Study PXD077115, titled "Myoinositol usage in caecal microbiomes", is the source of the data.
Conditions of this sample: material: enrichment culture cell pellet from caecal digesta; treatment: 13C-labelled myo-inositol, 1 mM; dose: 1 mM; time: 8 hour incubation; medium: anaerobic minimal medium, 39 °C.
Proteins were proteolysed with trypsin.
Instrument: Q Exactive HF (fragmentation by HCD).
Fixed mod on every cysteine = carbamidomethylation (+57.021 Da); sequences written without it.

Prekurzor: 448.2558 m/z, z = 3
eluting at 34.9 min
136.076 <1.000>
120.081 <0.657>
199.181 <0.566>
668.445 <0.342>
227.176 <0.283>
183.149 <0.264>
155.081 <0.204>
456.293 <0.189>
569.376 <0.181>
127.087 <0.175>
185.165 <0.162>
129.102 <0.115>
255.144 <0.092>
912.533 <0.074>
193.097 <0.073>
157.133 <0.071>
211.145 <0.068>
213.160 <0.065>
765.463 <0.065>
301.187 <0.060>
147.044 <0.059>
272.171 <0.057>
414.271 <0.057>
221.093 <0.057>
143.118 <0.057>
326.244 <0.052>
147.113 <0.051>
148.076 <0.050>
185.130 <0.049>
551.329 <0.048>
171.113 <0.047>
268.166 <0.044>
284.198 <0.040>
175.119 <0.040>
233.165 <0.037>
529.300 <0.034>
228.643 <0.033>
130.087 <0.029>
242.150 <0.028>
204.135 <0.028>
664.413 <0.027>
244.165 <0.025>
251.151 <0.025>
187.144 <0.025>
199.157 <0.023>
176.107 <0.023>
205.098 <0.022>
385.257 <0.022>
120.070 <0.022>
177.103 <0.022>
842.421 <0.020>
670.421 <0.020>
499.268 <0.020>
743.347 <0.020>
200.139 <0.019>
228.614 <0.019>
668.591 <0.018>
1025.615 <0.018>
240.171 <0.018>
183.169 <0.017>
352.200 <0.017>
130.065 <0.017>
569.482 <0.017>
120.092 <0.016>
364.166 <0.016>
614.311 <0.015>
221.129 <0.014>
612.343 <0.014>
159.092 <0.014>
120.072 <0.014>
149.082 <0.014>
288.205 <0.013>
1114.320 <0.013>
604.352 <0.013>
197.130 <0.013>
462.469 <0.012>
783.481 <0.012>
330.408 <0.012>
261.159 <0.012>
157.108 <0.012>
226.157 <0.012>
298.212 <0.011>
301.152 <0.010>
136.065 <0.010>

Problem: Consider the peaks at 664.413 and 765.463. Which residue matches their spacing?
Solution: Measured gap 101.050 versus residue mass 101.048: a match to threonine (T).

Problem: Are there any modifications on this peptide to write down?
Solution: No.

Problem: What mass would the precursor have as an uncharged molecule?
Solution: (m/z − 1.00728) × 3 = 1341.746 Da.

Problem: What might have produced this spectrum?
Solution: {"YGPIFTIHLGPK": "high, 99%"}

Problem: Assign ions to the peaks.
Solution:
mz,ion
136.08,Y immonium
120.08,F immonium
129.10,y1-H2O
912.53,y8
193.10,a2
765.46,y7
301.19,y3
414.27,y4
221.09,b2
147.11,y1
551.33,y5
268.17,internal GPI
130.09,y1-NH3
664.41,y6
244.17,y2
499.27,internal FTIH
1025.62,y9
352.20,internal TIH
226.16,y2-H2O